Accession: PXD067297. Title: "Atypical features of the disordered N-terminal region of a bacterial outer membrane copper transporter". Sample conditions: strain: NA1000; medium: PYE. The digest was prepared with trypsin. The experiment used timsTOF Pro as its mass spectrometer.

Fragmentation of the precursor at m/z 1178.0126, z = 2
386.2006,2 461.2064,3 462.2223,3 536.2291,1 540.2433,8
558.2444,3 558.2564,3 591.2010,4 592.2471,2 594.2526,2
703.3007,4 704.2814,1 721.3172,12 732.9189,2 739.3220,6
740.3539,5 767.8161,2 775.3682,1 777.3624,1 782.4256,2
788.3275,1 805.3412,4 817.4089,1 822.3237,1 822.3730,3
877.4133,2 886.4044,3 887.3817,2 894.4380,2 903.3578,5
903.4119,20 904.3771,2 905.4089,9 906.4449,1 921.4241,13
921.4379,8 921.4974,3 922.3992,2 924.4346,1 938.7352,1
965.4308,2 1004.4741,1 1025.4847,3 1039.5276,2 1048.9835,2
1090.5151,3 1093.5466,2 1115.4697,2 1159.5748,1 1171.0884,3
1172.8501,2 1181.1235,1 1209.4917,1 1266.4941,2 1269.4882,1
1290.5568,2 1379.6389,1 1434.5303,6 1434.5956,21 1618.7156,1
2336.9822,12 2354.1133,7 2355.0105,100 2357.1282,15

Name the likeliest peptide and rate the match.
1. GDNTGIYTVPAGC[Carbamidomethyl]YFFMGDNR	firm, 99%

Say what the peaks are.
461.2064 is y4, 540.2433 is b6-H2O, 558.2564 is b6, 592.2471 is y5, 703.3007 is b7-H2O, 704.2814 is b7-NH3, 721.3172 is b7, 739.3220 is y6, 805.3412 is b8-NH3, 822.3730 is b8, 886.4044 is y7, 903.4119 is b9-H2O, 921.4379 is b9, 1209.4917 is y9, 1266.4941 is y10, 1434.5956 is y12

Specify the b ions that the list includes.
b6, b7, b8 and b9.

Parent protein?
Signal peptidase I (CCNA_01629, A0A0H3C8K1), residues 180 to 200.

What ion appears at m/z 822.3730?
m/z: 822.3730 | Ion: b8 | Description: the first 8 residues (GDNTGIYT), charge 1+

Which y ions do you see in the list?
y4, y5, y6, y7, y9, y10 and y12.